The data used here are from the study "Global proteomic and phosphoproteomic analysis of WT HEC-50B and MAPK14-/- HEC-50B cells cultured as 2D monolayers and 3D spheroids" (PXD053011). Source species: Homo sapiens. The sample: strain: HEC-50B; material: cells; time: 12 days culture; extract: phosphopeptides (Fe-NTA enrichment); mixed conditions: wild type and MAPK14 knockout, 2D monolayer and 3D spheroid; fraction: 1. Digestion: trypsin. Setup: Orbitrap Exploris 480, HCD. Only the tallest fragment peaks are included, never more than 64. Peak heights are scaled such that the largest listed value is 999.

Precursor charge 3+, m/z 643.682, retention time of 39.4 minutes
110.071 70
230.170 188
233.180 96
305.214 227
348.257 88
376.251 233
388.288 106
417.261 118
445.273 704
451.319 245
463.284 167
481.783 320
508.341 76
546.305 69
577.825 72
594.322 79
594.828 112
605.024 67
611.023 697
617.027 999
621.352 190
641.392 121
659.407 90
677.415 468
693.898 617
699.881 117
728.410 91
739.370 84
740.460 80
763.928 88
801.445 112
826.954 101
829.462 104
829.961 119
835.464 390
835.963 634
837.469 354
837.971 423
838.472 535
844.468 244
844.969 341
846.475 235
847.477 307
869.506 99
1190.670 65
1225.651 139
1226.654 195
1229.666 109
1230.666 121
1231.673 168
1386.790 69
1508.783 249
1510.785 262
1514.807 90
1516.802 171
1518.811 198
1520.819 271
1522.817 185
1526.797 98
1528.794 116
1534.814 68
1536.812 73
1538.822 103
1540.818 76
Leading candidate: [TMTpro]-AS[Phospho]PVVEERPEK[TMTpro]
Reliability: almost certain
Modifications: a TMTpro tag on the N-terminus, phosphorylation on S2 and a TMTpro tag on K11
Chemical formula: C69[13C]14H140N17[15N]4O28P
Explained intensity: 34%
Precursor neutral mass: 1928.024 Da
Residues the ladder does not order: P3-V4, P9-E10
What each peak is:
* 305.214 = intact tag
* 348.257 = a1
* 376.251 = b1
* 417.261 = y4^2
* 445.273 = b2-98
* 451.319 = y1
* 481.783 = y5^2
* 546.305 = y6^2
* 577.825 = b8-98^2
* 611.023 = prec-98^3
* 641.392 = b4-98
* 659.407 = y3-18
* 677.415 = y3
* 693.898 = y9^2
* 728.410 = y10-98^2
* 739.370 = b4
* 740.460 = b5-98
* 869.506 = b6-98
* 1190.670 = y7
* 1386.790 = y9